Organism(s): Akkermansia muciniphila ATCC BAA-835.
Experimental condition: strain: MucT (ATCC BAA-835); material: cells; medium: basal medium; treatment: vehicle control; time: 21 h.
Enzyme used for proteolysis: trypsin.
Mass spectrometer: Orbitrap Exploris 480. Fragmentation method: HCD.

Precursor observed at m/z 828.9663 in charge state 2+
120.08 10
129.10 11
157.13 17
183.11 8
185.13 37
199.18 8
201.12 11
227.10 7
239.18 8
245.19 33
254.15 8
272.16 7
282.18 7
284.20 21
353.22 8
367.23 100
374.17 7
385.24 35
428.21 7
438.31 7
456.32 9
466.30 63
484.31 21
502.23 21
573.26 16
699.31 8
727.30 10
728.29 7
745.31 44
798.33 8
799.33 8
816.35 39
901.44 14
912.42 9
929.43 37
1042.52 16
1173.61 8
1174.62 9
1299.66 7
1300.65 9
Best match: ALVTVPEFQAGDALIL (90%)
PTMs: none
Formula: C77H125N17O23
Calculated mass: 1655.9134 Da
Intensity explained: 62%
Cleavages seen: 6 of 15
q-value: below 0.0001
Measured neutral mass: 1655.918 Da
Peak identities:
ion	m/z
y2	245.19
y11	1173.61
b2	185.13
b3	284.20
b4	385.24
b5	484.31
b13	1299.66
b4-18	367.23
b5-18	466.30
a2	157.13
a5	456.32
internal-VT-18	183.11
internal-VT	201.12
internal-PE	227.10
internal-PEF	374.17
internal-PEFQ	502.23
internal-PEFQA	573.26
immonium F	120.08
y11 13C	1174.62
b13 13C	1300.65